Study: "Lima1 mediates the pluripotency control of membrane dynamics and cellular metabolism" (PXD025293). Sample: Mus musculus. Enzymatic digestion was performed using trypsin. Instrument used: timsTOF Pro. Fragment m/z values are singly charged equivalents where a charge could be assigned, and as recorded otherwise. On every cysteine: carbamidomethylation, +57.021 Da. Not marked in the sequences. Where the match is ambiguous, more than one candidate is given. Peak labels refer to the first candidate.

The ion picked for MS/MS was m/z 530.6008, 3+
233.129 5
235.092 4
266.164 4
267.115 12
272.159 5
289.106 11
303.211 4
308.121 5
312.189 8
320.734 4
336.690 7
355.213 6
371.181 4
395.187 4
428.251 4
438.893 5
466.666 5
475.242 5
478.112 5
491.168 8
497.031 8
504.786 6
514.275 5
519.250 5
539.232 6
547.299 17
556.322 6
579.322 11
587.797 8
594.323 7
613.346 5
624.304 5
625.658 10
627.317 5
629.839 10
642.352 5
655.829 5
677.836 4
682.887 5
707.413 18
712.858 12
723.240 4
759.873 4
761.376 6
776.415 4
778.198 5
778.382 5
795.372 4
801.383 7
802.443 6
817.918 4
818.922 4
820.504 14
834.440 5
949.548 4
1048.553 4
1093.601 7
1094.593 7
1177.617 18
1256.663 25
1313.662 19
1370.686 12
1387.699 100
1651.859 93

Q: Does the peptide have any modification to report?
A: No, there is none to report.

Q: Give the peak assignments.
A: 303.211 y2; 579.322 y4; 707.413 y5; 820.504 y6; 949.548 y7; 1093.601 y9; 547.299 y9++; 1256.663 y10; 1387.699 y11; 759.873 y12++; 1370.686 y11-NH3; 308.121 internal YSG; 428.251 internal GELK

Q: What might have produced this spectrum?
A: AMMYSGELKFEKR
Probability correct: 99%
Not ruled out: none

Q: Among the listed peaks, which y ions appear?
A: y2, y4, y5, y6, y7, y9, y10, y11 and y12.

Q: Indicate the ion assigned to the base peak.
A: Peak m/z 1387.699 -> y11: the last 11 residues (MYSGELKFEKR), charge 1+.

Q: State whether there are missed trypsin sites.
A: 2, C-terminal to K9 and K12.